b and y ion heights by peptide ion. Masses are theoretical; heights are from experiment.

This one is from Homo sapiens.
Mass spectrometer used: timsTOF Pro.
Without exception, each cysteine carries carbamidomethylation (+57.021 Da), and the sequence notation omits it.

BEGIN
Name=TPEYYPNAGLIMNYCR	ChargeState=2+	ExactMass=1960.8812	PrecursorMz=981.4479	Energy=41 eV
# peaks
> (328.150 1.00) [b(3)]
> (654.277 0.93) [b(5)]
> (751.330 0.89) [b(6)]
> (498.213 0.86) [y(3)]
> (1471.682 0.74) [y(12)]
> (856.380 0.70) [y(6)]
> (743.296 0.66) [y(5)]
> (1308.619 0.62) [y(11)]
> (491.214 0.46) [b(4)]
> (1219.599 0.33) [b(11)]
END

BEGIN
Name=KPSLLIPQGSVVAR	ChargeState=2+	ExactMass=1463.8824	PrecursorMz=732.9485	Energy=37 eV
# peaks
> (813.458 1.00) [y(8)]
> (926.542 0.93) [y(9)]
> (539.355 0.81) [b(5)]
> (652.439 0.52) [b(6)]
> (313.187 0.41) [b(3)]
> (226.155 0.35) [b(2)]
> (749.492 0.35) [b(7)]
> (426.271 0.33) [b(4)]
> (1336.795 0.32) [y(13)]
> (1239.742 0.28) [y(12)]
> (716.405 0.26) [y(7)]
> (588.346 0.25) [y(6)]
> (1039.626 0.16) [y(10)]
> (1152.710 0.16) [y(11)]
END

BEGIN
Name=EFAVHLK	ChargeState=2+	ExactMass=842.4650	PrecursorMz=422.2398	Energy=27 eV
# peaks
> (567.361 1.00) [y(5)]
> (397.256 0.76) [y(3)]
> (496.324 0.56) [y(4)]
> (714.430 0.38) [y(6)]
> (277.118 0.10) [b(2)]
> (260.197 0.09) [y(2)]
> (348.155 0.07) [b(3)]
> (447.224 0.06) [b(4)]
> (584.283 0.03) [b(5)]
> (697.367 0.02) [b(6)]
END

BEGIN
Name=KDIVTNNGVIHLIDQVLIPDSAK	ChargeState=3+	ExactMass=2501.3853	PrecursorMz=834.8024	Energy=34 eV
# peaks
> (993.573 1.00) [b(18)++]
> (517.262 0.97) [y(5)]
> (456.282 0.87) [b(4)]
> (596.328 0.71) [b(11)++]
> (937.031 0.69) [b(17)++]
> (652.870 0.66) [b(12)++]
> (1198.668 0.44) [y(11)]
END

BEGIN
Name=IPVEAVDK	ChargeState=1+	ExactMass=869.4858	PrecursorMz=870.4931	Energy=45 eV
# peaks
> (724.388 1.00) [b(7)]
> (660.356 0.74) [y(6)]
> (432.245 0.68) [y(4)]
> (439.255 0.44) [b(4)]
> (561.288 0.38) [y(5)]
END

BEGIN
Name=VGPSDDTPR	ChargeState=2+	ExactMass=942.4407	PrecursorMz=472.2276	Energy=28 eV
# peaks
> (690.305 1.00) [y(6)]
> (603.273 0.68) [y(5)]
> (844.380 0.64) [y(8)]
> (787.358 0.46) [y(7)]
> (488.246 0.35) [y(4)]
END

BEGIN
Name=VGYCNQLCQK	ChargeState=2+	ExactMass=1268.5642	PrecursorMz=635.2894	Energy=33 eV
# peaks
> (790.388 1.00) [y(6)]
> (435.202 0.62) [y(3)]
> (676.345 0.59) [y(5)]
> (1170.503 0.54) [y(9)]
> (594.234 0.52) [b(5)]
> (950.418 0.51) [y(7)]
> (835.377 0.51) [b(7)]
> (548.286 0.48) [y(4)]
> (1113.482 0.43) [y(8)]
END

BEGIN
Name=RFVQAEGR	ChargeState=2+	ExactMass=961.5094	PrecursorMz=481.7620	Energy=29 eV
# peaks
> (602.341 1.00) [b(5)]
> (432.220 0.98) [y(4)]
> (806.416 0.90) [y(7)]
> (788.405 0.78) [b(7)]
> (560.279 0.77) [y(5)]
> (403.245 0.72) [b(3)]
> (731.383 0.70) [b(6)]
> (659.347 0.51) [y(6)]
END

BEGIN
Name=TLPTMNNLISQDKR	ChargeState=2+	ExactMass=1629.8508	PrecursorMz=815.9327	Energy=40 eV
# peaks
> (746.416 1.00) [y(6)]
> (303.214 0.74) [y(2)]
> (772.366 0.64) [b(7)]
> (885.450 0.48) [b(8)]
> (973.543 0.41) [y(8)]
> (1416.726 0.36) [y(12)]
> (633.331 0.17) [y(5)]
END

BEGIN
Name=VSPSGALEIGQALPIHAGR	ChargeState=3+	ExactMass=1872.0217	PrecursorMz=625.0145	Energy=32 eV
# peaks
> (650.373 1.00) [y(6)]
> (834.494 0.73) [y(8)]
> (1019.574 0.68) [y(10)]
> (325.690 0.60) [y(6)++]
> (751.926 0.57) [y(15)++]
> (612.335 0.56) [b(7)]
> (795.442 0.47) [y(16)++]
> (303.178 0.46) [y(3)]
> (763.457 0.43) [y(7)]
> (553.320 0.42) [y(5)]
> (499.251 0.39) [b(6)]
> (854.462 0.35) [b(9)]
> (687.896 0.34) [y(13)++]
> (741.378 0.34) [b(8)]
> (1261.701 0.32) [y(12)]
> (440.236 0.29) [y(4)]
> (843.968 0.04) [y(17)++]
END

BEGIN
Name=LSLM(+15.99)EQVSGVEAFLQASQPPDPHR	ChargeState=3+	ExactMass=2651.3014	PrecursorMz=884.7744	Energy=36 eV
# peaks
> (846.422 1.00) [y(7)]
> (590.285 0.74) [b(5)]
> (1189.577 0.67) [b(11)]
> (1270.116 0.62) [y(23)++]
> (732.373 0.52) [y(13)++]
> (933.454 0.46) [y(8)]
> (918.455 0.43) [y(17)++]
> (718.344 0.37) [b(6)]
> (1060.534 0.33) [b(10)]
> (1132.549 0.29) [y(10)]
END

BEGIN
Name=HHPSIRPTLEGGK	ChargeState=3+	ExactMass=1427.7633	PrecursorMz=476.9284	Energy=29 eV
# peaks
> (577.830 1.00) [y(11)++]
> (520.293 0.57) [b(9)++]
> (701.383 0.54) [y(7)]
> (646.359 0.50) [y(12)++]
> (485.788 0.45) [y(9)++]
> (1057.600 0.45) [y(10)]
> (275.125 0.42) [b(2)]
> (261.156 0.40) [y(3)]
> (204.134 0.36) [y(2)]
> (604.330 0.31) [y(6)]
> (503.282 0.27) [y(5)]
> (1154.653 0.24) [y(11)]
> (1039.580 0.20) [b(9)]
> (372.178 0.17) [b(3)]
> (970.568 0.14) [y(9)]
END

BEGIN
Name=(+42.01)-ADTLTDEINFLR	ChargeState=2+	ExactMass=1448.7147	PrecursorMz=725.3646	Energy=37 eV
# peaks
> (906.468 1.00) [y(7)]
> (662.398 0.86) [y(5)]
> (549.314 0.76) [y(4)]
> (1120.600 0.64) [y(9)]
> (435.271 0.62) [y(3)]
> (288.203 0.57) [y(2)]
> (791.441 0.38) [y(6)]
> (1007.516 0.30) [y(8)]
END